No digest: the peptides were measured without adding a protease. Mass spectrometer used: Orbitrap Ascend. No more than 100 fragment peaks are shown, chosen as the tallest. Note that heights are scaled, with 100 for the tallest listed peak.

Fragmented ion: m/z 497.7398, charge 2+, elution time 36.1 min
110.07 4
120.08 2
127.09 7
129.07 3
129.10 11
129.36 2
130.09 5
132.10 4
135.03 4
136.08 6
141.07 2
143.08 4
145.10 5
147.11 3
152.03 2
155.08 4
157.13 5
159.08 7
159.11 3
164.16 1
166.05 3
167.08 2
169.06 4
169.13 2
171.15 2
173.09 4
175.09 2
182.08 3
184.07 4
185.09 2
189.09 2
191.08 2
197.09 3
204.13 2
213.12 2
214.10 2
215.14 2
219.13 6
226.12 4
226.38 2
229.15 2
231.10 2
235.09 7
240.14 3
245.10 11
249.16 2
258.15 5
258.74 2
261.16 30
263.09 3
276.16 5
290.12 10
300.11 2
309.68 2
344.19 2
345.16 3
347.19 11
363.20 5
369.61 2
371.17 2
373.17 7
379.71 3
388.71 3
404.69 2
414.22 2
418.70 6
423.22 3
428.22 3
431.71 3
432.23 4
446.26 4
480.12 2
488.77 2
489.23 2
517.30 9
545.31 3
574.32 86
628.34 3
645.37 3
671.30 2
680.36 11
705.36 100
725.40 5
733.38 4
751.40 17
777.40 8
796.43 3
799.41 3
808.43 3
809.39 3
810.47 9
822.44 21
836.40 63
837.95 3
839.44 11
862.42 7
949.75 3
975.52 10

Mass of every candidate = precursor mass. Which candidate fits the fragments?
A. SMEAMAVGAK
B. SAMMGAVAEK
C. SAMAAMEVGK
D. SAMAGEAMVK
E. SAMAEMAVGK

B

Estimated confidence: very strong, 99%
Fragment assignments: 129.07 int(GA), 129.10 y1-H2O, 130.09 y1-NH3, 141.07 b2-H2O, 147.11 y1, 159.08 b2, 235.09 int(MM-CO), 258.15 y2-H2O, 263.09 int(MM), 276.16 y2, 290.12 b3, 347.19 y3, 418.70 y8(2+), 446.26 y4, 489.23 p-NH3(2+), 517.30 y5, 574.32 y6, 705.36 y7, 836.40 y8